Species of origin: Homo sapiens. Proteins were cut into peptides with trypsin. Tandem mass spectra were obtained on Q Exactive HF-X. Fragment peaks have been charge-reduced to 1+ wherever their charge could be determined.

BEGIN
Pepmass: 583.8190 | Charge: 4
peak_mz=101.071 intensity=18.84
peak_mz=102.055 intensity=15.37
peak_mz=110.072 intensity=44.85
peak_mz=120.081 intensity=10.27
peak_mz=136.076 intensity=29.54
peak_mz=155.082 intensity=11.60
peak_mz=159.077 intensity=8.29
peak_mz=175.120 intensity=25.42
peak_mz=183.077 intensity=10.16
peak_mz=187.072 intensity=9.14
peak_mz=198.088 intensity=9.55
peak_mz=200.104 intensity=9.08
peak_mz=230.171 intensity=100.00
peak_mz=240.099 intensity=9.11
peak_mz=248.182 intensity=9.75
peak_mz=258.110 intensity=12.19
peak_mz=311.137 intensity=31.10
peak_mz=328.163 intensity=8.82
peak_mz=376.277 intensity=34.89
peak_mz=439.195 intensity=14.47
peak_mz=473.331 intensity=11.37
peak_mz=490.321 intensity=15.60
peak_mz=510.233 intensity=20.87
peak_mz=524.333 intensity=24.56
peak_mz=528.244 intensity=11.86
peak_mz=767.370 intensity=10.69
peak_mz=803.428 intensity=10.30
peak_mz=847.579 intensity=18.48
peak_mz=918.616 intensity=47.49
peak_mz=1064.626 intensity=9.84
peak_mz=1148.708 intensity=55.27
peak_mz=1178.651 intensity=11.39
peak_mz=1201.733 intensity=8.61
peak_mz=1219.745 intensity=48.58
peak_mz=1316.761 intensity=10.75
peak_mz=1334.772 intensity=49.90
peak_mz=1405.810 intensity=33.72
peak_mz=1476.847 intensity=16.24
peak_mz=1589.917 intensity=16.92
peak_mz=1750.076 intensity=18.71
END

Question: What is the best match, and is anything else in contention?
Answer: EAQQALGSAAADATEAK(+229.16)NK(+229.16), probability 0.98

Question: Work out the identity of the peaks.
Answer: immonium Q = 101.071, a1 = 102.055, int SA = 159.077, b2-H2O = 183.077, int AD = 187.072, int AQ = 200.104, tag ion = 230.171, int AAD = 258.110, b3-H2O = 311.137, int AQQ = 328.163, y1 = 376.277, b4-H2O = 439.195, y2 = 490.321, b5-H2O = 510.233, y5^2 = 524.333, b5 = 528.244, b8-H2O = 767.370, y3 = 847.579, y4 = 918.616, y6 = 1148.708, y7-H2O = 1201.733, y7 = 1219.745, y8-H2O = 1316.761, y8 = 1334.772, y9 = 1405.810, y10 = 1476.847

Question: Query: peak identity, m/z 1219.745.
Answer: The ion y7 gives the peak at m/z 1219.745; it corresponds to the last 7 residues (ATEAKNK), charge 1+.

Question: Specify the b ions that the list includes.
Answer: b5.

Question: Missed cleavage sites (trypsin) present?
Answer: Yes: after K17 (1 in all).